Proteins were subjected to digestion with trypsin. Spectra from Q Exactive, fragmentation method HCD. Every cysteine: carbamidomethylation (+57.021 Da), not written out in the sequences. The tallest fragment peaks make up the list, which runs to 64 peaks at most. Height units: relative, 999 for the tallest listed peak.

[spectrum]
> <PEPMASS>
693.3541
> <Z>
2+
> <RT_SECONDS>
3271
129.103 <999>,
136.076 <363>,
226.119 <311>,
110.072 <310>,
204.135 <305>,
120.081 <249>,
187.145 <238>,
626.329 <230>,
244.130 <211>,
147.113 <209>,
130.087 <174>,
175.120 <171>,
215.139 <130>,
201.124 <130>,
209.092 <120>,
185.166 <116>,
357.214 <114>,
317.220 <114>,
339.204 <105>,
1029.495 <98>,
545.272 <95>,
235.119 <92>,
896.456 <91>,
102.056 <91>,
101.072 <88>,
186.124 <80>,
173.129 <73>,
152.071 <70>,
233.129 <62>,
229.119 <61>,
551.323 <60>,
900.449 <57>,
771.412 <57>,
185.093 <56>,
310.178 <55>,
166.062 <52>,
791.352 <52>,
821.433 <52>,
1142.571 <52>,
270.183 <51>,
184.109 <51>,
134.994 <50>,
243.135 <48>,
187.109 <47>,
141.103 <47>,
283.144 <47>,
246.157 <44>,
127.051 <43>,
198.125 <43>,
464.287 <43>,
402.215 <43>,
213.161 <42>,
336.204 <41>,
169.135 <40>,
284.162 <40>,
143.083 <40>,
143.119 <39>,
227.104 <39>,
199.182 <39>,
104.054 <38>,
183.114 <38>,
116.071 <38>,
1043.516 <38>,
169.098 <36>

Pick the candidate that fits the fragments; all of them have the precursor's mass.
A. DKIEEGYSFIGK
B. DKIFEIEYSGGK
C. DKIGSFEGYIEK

Which one? A, DKIEEGYSFIGK.

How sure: 99%
Matched peaks:
  102.056 immonium E
  120.081 immonium F
  129.103 y1-H2O
  130.087 y1-NH3
  136.076 immonium Y
  147.113 y1
  186.124 y2-H2O
  187.109 y2-NH3
  204.135 y2
  226.119 b2-H2O
  227.104 b2-NH3
  244.130 b2
  317.220 y3
  339.204 b3-H2O
  357.214 b3
  464.287 y4
  551.323 y5
  771.412 y7
  900.449 y8
  1029.495 y9
  1142.571 y10